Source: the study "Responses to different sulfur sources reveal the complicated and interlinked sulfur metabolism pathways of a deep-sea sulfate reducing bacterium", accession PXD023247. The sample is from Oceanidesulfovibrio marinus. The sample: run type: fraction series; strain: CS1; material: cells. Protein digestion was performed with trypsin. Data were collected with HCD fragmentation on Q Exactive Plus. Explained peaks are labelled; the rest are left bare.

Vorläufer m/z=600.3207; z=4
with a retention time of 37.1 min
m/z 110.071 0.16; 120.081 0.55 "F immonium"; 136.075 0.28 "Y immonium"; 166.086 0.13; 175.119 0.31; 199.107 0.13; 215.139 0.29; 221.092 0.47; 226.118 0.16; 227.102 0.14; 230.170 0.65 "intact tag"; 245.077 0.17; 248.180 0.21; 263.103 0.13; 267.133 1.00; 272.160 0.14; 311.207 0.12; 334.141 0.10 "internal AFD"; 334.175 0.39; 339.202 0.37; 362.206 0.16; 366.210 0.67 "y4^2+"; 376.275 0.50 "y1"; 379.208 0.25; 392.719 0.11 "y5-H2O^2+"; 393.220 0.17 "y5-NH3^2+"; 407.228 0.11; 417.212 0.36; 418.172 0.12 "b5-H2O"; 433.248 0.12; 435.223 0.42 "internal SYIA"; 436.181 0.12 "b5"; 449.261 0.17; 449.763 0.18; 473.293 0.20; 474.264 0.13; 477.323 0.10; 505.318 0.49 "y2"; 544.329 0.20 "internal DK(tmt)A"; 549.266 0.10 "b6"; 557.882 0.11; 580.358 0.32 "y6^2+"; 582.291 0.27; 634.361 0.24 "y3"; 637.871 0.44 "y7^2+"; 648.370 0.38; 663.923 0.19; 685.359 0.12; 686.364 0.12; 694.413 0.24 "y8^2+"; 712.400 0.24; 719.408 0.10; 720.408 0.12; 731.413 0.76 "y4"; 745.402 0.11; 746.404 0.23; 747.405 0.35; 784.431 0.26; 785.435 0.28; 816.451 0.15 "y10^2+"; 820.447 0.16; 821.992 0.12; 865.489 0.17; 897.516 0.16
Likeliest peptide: AGGSYIAFDEIDK(tmt)APEEK(tmt) (confidence 99%)
Formula: C102[13C]8H170N22[15N]2O35
Theoretical neutral mass: 2397.2470 Da
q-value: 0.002
Measured neutral mass: 2397.254 Da